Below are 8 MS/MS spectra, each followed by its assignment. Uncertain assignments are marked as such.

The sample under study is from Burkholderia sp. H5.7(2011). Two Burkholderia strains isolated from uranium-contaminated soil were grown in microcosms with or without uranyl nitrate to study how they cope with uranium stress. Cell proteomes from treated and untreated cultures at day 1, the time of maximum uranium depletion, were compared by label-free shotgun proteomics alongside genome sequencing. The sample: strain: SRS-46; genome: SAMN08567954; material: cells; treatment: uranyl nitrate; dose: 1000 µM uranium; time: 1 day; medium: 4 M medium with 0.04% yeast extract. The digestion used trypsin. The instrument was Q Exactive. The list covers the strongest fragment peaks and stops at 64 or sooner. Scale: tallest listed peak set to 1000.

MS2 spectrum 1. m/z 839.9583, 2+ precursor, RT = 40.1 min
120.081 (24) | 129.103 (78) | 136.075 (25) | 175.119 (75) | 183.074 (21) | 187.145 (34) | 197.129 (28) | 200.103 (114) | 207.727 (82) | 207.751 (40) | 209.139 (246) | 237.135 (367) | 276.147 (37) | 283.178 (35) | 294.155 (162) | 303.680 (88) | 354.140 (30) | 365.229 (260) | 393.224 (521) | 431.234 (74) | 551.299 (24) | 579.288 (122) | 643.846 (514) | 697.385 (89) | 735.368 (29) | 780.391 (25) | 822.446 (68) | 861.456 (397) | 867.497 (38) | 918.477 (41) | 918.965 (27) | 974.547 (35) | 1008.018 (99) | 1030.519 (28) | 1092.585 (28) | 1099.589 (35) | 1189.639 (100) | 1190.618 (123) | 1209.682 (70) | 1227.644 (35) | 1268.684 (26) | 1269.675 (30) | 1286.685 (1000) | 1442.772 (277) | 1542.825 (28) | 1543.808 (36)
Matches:
#1 HVGVPPAQAAASLASFR (probable)
Identified fragments:
ion	m/z
y1	175.119
y8	822.446
y11	1092.585
y12	1189.639
y13	1286.685
y13++	643.846
y15	1442.772
b2	237.135
b3	294.155
b4	393.224
y13-H2O	1268.684
b3-H2O	276.147
a2	209.139
a4	365.229
internal VP	197.129
internal AQ	200.103
F immonium	120.081

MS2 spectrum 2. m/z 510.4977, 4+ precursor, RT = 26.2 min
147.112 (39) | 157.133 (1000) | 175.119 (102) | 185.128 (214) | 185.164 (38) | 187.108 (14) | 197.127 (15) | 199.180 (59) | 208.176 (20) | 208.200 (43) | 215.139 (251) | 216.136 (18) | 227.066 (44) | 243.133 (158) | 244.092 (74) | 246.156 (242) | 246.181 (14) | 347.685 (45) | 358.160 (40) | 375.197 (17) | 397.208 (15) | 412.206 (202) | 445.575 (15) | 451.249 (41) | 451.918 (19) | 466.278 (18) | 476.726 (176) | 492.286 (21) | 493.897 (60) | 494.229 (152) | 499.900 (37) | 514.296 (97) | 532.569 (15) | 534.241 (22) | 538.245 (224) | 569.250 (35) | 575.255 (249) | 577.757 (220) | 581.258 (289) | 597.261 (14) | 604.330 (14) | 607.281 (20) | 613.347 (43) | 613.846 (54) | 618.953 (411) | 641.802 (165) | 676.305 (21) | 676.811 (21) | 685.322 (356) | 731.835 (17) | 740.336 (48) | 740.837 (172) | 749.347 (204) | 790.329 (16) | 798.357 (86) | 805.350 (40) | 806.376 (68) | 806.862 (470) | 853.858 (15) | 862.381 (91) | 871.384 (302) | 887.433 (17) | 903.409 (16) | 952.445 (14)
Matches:
#1 AIVEDQSKSEEERYEAR (probable)
Identified fragments:
ion	m/z
y1	175.119
y2	246.156
y3	375.197
y5++	347.685
y6++	412.206
y7	952.445
y7++	476.726
y15+++	618.953
b2	185.128
y6-NH3	806.376
y13-NH3++	805.350
a2	157.133

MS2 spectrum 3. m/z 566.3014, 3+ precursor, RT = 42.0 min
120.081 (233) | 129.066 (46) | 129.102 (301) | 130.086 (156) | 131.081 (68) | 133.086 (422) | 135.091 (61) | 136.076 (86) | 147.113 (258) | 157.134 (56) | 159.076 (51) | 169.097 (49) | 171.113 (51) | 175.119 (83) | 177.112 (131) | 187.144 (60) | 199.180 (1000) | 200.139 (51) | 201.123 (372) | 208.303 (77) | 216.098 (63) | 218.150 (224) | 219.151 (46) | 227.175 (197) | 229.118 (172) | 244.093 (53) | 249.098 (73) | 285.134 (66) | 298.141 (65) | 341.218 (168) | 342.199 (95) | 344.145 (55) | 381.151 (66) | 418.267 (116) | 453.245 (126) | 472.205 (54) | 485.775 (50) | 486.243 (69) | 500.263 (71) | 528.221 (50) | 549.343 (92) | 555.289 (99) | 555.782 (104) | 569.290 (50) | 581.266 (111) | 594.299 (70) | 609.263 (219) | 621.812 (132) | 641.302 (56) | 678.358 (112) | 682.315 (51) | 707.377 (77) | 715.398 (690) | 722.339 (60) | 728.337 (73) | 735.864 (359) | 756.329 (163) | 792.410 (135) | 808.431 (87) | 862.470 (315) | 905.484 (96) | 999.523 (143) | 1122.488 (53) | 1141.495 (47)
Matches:
#1 LIDIDQHFPAESLAK (favoured)
#2 LLDIDQHFPAESLAK (outside chance)
Identified fragments for the leading candidate:
ion	m/z
y1	147.113
y2	218.150
y4	418.267
y7	715.398
y8	862.470
y9	999.523
y9++	500.263
y11++	621.812
y12++	678.358
y13++	735.864
y14++	792.410
b2	227.175
b3	342.199
y1-H2O	129.102
y1-NH3	130.086
y2-H2O	200.139
y2-NH3	201.123
y10-H2O++	555.289
y10-NH3++	555.782
a2	199.180
internal PA	169.097
internal DQ-CO	216.098
internal ID	229.118
internal DQ	244.093
internal HF	285.134
internal PAE	298.141
internal DID	344.145
internal DQH	381.151
internal DIDQ	472.205
internal DQHF	528.221
internal PAESLA	569.290
F immonium	120.081
y2 13C	219.151

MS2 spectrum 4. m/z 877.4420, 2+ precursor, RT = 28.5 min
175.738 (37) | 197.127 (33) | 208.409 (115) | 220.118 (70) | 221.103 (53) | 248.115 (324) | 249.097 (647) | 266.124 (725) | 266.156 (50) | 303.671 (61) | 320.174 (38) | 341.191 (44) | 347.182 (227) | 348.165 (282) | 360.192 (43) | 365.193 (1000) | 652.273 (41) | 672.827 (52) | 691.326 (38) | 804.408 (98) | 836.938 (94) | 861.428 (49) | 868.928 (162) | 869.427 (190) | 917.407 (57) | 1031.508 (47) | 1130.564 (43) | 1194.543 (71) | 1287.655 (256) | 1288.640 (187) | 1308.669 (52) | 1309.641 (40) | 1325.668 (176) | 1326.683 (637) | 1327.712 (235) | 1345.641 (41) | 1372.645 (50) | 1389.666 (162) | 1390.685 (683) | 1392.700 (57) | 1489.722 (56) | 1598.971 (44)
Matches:
#1 QHVPVYISENM(ox)VGHK (probable)
Identified fragments:
ion	m/z
y3	341.191
y8	917.407
y12	1389.666
b2	266.124
b3	365.193
y12-CH4SO	1325.668
y12-NH3	1372.645
y14-H2O++	804.408
b2-H2O	248.115
b2-NH3	249.097
b3-H2O	347.182
b3-NH3	348.165
parent-NH3++	868.928
internal VP	197.127
internal PVY	360.192
parent-NH3++ 13C	869.427

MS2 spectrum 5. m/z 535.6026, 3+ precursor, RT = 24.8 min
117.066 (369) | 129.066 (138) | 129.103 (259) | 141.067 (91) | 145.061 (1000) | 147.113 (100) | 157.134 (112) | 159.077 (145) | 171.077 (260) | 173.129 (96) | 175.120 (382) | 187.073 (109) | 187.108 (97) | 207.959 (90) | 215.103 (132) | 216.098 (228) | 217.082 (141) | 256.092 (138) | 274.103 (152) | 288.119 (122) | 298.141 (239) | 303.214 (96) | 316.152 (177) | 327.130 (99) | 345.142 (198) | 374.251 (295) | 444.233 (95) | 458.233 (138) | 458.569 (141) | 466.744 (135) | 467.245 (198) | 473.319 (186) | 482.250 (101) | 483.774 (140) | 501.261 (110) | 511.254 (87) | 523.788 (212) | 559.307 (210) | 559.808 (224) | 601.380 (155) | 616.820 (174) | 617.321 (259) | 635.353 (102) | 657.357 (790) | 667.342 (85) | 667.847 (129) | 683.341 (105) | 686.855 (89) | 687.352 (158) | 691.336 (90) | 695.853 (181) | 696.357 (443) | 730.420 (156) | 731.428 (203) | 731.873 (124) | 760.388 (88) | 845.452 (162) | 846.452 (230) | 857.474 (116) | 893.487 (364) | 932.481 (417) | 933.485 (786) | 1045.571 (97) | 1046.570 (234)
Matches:
#1 SGAGTDALSDEQVAKR (secure)
Identified fragments:
ion	m/z
y1	175.120
y2	303.214
y3	374.251
y4	473.319
y5	601.380
y6	730.420
y7	845.452
y8	932.481
y8++	466.744
y9	1045.571
b2	145.061
b3	216.098
y8-NH3++	458.233
a2	117.066
internal GTD-H2O	256.092
internal GTD	274.103
internal TDA	288.119
internal LSD-H2O	298.141
internal LSD	316.152
internal AGTD	345.142

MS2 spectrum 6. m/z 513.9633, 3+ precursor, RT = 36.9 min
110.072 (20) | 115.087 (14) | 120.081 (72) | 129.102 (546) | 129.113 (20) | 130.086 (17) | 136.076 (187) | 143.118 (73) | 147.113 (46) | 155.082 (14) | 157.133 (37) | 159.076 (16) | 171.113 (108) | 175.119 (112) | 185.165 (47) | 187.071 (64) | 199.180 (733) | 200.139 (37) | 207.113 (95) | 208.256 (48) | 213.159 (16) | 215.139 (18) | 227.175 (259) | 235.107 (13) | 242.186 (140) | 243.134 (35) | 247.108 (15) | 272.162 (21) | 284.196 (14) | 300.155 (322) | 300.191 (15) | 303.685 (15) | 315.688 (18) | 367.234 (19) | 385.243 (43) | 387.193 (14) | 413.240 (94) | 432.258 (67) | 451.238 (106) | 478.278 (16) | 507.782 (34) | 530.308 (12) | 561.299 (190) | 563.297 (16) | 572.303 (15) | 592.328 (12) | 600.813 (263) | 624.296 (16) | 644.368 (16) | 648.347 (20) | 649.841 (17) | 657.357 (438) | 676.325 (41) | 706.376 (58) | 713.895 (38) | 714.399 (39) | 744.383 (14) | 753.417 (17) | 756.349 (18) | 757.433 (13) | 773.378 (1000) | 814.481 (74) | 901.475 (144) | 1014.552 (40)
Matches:
#1 LILGELKPDEGTVR (secure)
Identified fragments:
ion	m/z
y1	175.119
y4	432.258
y5	561.299
y6	676.325
y7	773.378
y7++	387.193
y8	901.475
y8++	451.238
y9	1014.552
y9++	507.782
y10++	572.303
y11++	600.813
y12++	657.357
y13++	713.895
b2	227.175
y7-NH3	756.349
y10-H2O++	563.297
y12-H2O++	648.347
a2	199.180
internal LG-CO	143.118
internal GT	159.076
internal LG	171.113
internal GE	187.071
internal EL-CO	215.139
internal LK	242.186
internal EL	243.134
internal ILG	284.196
internal LGE	300.155
internal ILGE	413.240
R immonium	129.113
y13++ 13C	714.399

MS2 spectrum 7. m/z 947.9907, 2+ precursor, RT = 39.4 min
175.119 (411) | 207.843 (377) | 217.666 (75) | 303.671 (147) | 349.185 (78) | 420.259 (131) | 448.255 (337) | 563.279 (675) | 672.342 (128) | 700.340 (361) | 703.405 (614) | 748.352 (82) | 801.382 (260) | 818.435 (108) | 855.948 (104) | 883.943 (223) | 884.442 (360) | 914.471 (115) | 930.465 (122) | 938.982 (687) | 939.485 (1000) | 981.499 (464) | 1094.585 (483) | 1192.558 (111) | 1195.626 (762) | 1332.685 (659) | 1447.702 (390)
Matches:
#1 KGYVDHTLYDTNSILR (secure)
Identified fragments:
ion	m/z
y1	175.119
y6	703.405
y7	818.435
y8	981.499
y9	1094.585
y10	1195.626
y11	1332.685
y12	1447.702
y15++	883.943
b3	349.185
b4	448.255
b5	563.279
b6	700.340
b7	801.382
b8	914.471
b10	1192.558
a4	420.259
a6	672.342
parent-H2O++	938.982
y15++ 13C	884.442
parent-H2O++ 13C	939.485

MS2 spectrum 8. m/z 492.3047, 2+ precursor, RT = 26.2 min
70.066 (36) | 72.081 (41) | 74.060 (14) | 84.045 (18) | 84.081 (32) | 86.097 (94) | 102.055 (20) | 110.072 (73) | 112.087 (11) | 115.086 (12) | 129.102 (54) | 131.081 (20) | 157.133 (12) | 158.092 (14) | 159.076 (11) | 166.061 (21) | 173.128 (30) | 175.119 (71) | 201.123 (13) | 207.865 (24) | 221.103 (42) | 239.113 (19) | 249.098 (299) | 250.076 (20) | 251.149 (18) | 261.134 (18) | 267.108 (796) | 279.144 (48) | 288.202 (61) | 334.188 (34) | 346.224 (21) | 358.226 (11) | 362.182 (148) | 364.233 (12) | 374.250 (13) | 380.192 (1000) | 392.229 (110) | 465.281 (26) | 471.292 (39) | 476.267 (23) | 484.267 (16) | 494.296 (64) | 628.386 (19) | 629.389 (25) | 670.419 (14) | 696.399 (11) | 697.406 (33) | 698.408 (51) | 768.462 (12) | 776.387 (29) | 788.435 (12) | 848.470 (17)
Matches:
#1 TVRPIEIR (probable)
Identified fragments:
ion	m/z
y1	175.119
y2	288.202
b2	201.123
b6	696.399
y1-NH3	158.092
a1	74.060
a2	173.128
P immonium	70.066
V immonium	72.081
E-H2O immonium	84.045
L/I immonium	86.097
E immonium	102.055
R-NH3 immonium	112.087